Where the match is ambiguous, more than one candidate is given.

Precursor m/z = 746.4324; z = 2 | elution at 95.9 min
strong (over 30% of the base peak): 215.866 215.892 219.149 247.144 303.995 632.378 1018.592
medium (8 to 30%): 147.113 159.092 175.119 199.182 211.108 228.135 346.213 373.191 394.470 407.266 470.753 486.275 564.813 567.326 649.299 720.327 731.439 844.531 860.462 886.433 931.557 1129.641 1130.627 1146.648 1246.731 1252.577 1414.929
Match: VFVQSSIVPQFLK
Posterior probability: 99%
Not ruled out: -
PTMs: none
Chemical formula: C72H114N16O18
Error: +0.4 ppm
Share of listed intensity explained: 56%
Bond coverage: 9 of 12
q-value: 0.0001
From protein: 4-trimethylaminobutyraldehyde dehydrogenase B (aldh9a1b, Q802W2)
Protein positions: 318-330
Measured neutral mass: 1490.850 Da
Stretches of unproven order: V1-F2, P9-Q10, F11-L12
Peak annotations: 147.11 (y1) | 219.15 (a2) | 228.14 (internal VQ) | 247.14 (b2) | 346.21 (b3) | 407.27 (y3) | 486.28 (internal PQFL) | 632.38 (y5) | 731.44 (y6) | 844.53 (y7) | 931.56 (y8) | 1018.59 (y9) | 1129.64 (y10-NH3) | 1146.65 (y10)

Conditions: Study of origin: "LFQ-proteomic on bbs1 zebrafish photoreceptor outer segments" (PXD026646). Source species: Danio rerio. Experimental condition: material: photoreceptor outer segments (retina); genotype: bbs1 knockout; time: adult, 5 months; extract: sucrose gradient enriched outer segments. Proteolysis: trypsin. Run on Q Exactive HF, fragmented with HCD.